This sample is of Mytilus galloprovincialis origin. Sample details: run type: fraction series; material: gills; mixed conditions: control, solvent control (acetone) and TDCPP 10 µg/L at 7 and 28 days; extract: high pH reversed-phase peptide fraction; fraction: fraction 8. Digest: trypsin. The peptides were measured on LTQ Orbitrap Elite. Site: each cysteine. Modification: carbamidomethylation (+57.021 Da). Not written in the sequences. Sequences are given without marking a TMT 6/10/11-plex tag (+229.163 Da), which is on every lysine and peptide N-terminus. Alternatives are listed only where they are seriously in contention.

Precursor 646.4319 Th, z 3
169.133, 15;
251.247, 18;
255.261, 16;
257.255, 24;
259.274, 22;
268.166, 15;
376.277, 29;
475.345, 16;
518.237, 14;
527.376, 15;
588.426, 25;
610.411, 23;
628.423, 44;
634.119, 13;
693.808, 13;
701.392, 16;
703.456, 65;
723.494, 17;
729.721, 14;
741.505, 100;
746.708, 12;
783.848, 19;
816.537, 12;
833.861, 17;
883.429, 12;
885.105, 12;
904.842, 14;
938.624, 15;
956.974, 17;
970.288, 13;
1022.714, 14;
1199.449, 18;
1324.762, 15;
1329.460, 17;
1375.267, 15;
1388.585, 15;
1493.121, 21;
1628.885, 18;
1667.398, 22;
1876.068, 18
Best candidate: VVVTLPVALIDLVK (very high, 99%)
Elemental formula: C87[13C]8H167N17[15N]2O22
Calculated monoisotopic mass: 1936.2742 Da
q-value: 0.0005
Observed mass: 1936.274 Da
Stretches of unproven order: V1-V3, P6-L9
Peak labels: 376.277 y1, 475.345 y2, 588.426 y3, 703.456 y4, 816.537 y5, 527.376 b3, 628.423 b4, 741.505 b5, 610.411 b4-H2O, 723.494 b5-H2O, 268.166 internal PVA